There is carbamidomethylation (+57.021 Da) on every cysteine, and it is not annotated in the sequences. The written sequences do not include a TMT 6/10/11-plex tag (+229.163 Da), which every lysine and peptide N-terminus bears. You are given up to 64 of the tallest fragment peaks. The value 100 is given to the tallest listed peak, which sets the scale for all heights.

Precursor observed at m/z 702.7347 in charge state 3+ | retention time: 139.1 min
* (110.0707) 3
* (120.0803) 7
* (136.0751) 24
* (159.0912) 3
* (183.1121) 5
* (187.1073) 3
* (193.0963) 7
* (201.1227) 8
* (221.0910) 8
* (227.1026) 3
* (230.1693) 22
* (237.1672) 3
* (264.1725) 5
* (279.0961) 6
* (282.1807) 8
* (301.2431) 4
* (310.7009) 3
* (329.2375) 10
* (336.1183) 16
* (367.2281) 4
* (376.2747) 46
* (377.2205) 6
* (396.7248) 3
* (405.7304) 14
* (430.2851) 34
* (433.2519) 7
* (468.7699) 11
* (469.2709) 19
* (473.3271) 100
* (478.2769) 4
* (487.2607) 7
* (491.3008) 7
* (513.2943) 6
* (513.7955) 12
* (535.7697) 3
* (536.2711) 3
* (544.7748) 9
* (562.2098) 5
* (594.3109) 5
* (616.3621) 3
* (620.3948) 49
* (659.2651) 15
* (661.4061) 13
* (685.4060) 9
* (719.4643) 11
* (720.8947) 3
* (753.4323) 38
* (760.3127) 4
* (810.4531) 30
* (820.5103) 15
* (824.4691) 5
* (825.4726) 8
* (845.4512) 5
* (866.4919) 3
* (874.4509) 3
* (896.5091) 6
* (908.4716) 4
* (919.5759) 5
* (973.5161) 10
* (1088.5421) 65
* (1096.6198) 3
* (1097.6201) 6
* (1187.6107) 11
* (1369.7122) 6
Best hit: VTPPEGYDVVTVFPK
Reliability: 99%
Elemental formula: C94[13C]8H158N18[15N]2O27 | Calculated monoisotopic mass: 2105.1814 Da | Error: +0.4 ppm | Explained intensity: 72% | From protein: PDZ and LIM domain 1 (PDLIM1, A0ABI7XWP8) | Precursor neutral mass: 2105.182 Da
Interpreted peaks:
* (110.0707) 3 = unknown
* (120.0803) 7 = immonium F
* (136.0751) 24 = immonium Y
* (159.0912) 3 = unknown
* (183.1121) 5 = int VT-H2O
* (187.1073) 3 = unknown
* (193.0963) 7 = int GY-CO
* (201.1227) 8 = int VT
* (221.0910) 8 = int GY
* (227.1026) 3 = int PE
* (230.1693) 22 = tag ion
* (237.1672) 3 = y(2)^2
* (264.1725) 5 = unknown
* (279.0961) 6 = int YD
* (282.1807) 8 = unknown
* (301.2431) 4 = a(1)
* (310.7009) 3 = y(3)^2
* (329.2375) 10 = b(1)
* (336.1183) 16 = int GYD
* (367.2281) 4 = unknown
* (376.2747) 46 = y(1)
* (377.2205) 6 = unknown
* (396.7248) 3 = unknown
* (405.7304) 14 = unknown
* (430.2851) 34 = b(2)
* (433.2519) 7 = unknown
* (468.7699) 11 = unknown
* (469.2709) 19 = unknown
* (473.3271) 100 = y(2)
* (478.2769) 4 = unknown
* (487.2607) 7 = unknown
* (491.3008) 7 = unknown
* (513.2943) 6 = unknown
* (513.7955) 12 = unknown
* (535.7697) 3 = unknown
* (536.2711) 3 = unknown
* (544.7748) 9 = unknown
* (562.2098) 5 = int PEGYD
* (594.3109) 5 = unknown
* (616.3621) 3 = unknown
* (620.3948) 49 = y(3)
* (659.2651) 15 = int PPEGYD
* (661.4061) 13 = unknown
* (685.4060) 9 = unknown
* (719.4643) 11 = y(4)
* (720.8947) 3 = unknown
* (753.4323) 38 = b(5)
* (760.3127) 4 = unknown
* (810.4531) 30 = b(6)
* (820.5103) 15 = y(5)
* (824.4691) 5 = unknown
* (825.4726) 8 = unknown
* (845.4512) 5 = unknown
* (866.4919) 3 = unknown
* (874.4509) 3 = unknown
* (896.5091) 6 = unknown
* (908.4716) 4 = unknown
* (919.5759) 5 = y(6)
* (973.5161) 10 = b(7)
* (1088.5421) 65 = b(8)
* (1096.6198) 3 = unknown
* (1097.6201) 6 = unknown
* (1187.6107) 11 = b(9)
* (1369.7122) 6 = b(11)-H2O
Looks chimeric with: VINEPTAAALAYGLDK, charge 3, m/z 702.07; its peaks: y(2) 491.3008, y(4) 661.4061, b(4) 685.4060, y(5) 824.4691, b(9) 1096.6198

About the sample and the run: Sample: Felis catus. Experimental condition: material: kidney cortex. Proteins were cut into peptides with trypsin. Tandem mass spectra were obtained on Orbitrap Fusion Lumos.